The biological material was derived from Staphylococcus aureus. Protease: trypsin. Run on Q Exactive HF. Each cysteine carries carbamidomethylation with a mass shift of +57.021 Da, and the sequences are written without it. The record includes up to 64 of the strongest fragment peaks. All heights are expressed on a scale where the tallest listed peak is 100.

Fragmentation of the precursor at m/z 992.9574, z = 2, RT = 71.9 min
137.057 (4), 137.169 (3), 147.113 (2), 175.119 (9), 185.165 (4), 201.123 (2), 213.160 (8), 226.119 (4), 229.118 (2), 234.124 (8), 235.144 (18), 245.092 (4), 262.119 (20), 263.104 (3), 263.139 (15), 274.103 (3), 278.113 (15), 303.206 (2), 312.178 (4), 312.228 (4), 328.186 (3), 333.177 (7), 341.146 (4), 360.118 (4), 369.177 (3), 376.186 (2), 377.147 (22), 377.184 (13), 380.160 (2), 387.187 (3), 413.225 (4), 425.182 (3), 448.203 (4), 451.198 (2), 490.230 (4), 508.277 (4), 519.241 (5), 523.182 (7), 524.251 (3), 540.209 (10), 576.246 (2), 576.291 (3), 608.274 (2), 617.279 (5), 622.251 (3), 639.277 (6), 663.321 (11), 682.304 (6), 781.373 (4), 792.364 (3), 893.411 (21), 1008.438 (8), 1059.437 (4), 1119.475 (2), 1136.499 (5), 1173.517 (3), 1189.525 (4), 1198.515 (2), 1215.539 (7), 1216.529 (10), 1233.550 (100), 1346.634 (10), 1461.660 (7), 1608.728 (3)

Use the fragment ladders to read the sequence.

Taking the precursor at m/z 992.9574 with its charge of 2+, we get a neutral mass of 1983.900 Da.

The y ladder begins at 19.018 (water plus a proton) and is read from the C-terminus:
y1 175.119: +156.101 = R
y2 312.178: +137.059 = H
y3 413.225: +101.047 = T
y4 576.291: +163.066 = Y
y5 663.321: +87.030 = S
y6 792.364: +129.043 = E
y7 893.411: +101.047 = T
y8 1008.438: +115.027 = D
y9 1136.499: +128.061 = Q
y10 1233.550: +97.051 = P
y11 1346.634: +113.084 = L/I
y12 1461.660: +115.026 = D
y13 1608.728: +147.068 = F
Last y ion to whole peptide (MH+): 376.18 = an unassigned stretch

From the N-terminus, the b series, with one proton (1.007) as its origin:
b2 263.139: +262.132 = a gap that could be V + Y
b3 377.184: +114.045 = N
b4 524.251: +147.067 = F
b5 639.277: +115.026 = D

What the steps support is <262.132>NFDLPQDTESYTHR; they leave the rest open. Leu and Ile weigh the same, so both are written L.

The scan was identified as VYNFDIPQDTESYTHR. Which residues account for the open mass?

262.132 = VY (calculated 262.132)
The whole peptide comes to 1983.896 Da, against 1983.900 measured.

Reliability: very strong
Peak identities:
175.12 → y1
201.12 → int(DI-CO)
226.12 → int(PQ)
229.12 → int(DI)
234.12 → int(NF-CO)
235.14 → a2
262.12 → int(NF)
263.10 → int(FD)
263.14 → b2
278.11 → int(YN)
312.18 → y2
341.15 → int(PQD)
376.19 → int(FDI)
377.15 → int(NFD)
377.18 → b3
413.23 → y3
425.18 → int(YNF)
490.23 → int(NFDI)
524.25 → b4
540.21 → int(YNFD)
576.29 → y4
608.27 → y10-H2O++
617.28 → y10++
622.25 → b5-NH3
639.28 → b5
663.32 → y5
792.36 → y6
893.41 → y7
1008.44 → y8
1119.48 → y9-NH3
1136.50 → y9
1215.54 → y10-H2O
1216.53 → y10-NH3
1233.55 → y10
1346.63 → y11
1461.66 → y12
1608.73 → y13